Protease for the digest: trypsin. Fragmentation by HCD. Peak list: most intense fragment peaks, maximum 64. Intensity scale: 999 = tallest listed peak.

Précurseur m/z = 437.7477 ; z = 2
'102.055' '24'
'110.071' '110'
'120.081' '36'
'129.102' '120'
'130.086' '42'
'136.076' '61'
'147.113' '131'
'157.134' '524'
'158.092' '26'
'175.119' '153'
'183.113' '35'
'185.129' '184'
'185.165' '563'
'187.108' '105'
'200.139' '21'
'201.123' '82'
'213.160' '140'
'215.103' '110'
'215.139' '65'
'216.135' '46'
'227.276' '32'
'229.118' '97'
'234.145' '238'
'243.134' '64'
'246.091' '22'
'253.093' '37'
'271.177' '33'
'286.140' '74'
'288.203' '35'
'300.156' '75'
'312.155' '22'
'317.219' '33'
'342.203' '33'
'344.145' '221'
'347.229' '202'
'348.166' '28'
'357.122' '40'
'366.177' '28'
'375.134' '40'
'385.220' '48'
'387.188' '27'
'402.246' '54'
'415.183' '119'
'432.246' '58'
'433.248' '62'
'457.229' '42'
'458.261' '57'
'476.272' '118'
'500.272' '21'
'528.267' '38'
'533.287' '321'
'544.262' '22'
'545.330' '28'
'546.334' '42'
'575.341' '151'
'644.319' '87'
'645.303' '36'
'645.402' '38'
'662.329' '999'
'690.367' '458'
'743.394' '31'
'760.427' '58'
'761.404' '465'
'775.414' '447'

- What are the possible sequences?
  {"LADVELSK": "99%"}

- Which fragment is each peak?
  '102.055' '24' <Imm-E>
'110.071' '110' <?>
'120.081' '36' <?>
'129.102' '120' <y1-H2O>
'130.086' '42' <y1-NH3>
'136.076' '61' <?>
'147.113' '131' <y1>
'157.134' '524' <a2>
'158.092' '26' <?>
'175.119' '153' <?>
'183.113' '35' <?>
'185.129' '184' <b2>
'185.165' '563' <?>
'187.108' '105' <?>
'200.139' '21' <?>
'201.123' '82' <?>
'213.160' '140' <?>
'215.103' '110' <?>
'215.139' '65' <?>
'216.135' '46' <y2-H2O>
'227.276' '32' <?>
'229.118' '97' <?>
'234.145' '238' <y2>
'243.134' '64' <?>
'246.091' '22' <?>
'253.093' '37' <?>
'271.177' '33' <?>
'286.140' '74' <int. ADV>
'288.203' '35' <?>
'300.156' '75' <b3>
'312.155' '22' <?>
'317.219' '33' <?>
'342.203' '33' <int. VEL>
'344.145' '221' <int. DVE>
'347.229' '202' <y3>
'348.166' '28' <?>
'357.122' '40' <?>
'366.177' '28' <?>
'375.134' '40' <?>
'385.220' '48' <?>
'387.188' '27' <?>
'402.246' '54' <?>
'415.183' '119' <int. ADVE>
'432.246' '58' <?>
'433.248' '62' <?>
'457.229' '42' <int. DVEL>
'458.261' '57' <y4-H2O>
'476.272' '118' <y4>
'500.272' '21' <a5>
'528.267' '38' <b5>
'533.287' '321' <?>
'544.262' '22' <?>
'545.330' '28' <?>
'546.334' '42' <?>
'575.341' '151' <y5>
'644.319' '87' <?>
'645.303' '36' <?>
'645.402' '38' <?>
'662.329' '999' <?>
'690.367' '458' <y6>
'743.394' '31' <y7-H2O>
'760.427' '58' <?>
'761.404' '465' <y7>
'775.414' '447' <?>

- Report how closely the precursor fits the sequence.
  Since the calculated m/z is 437.7477, the error works out to +0.1 ppm.

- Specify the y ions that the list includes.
  y1, y2, y3, y4, y5, y6 and y7.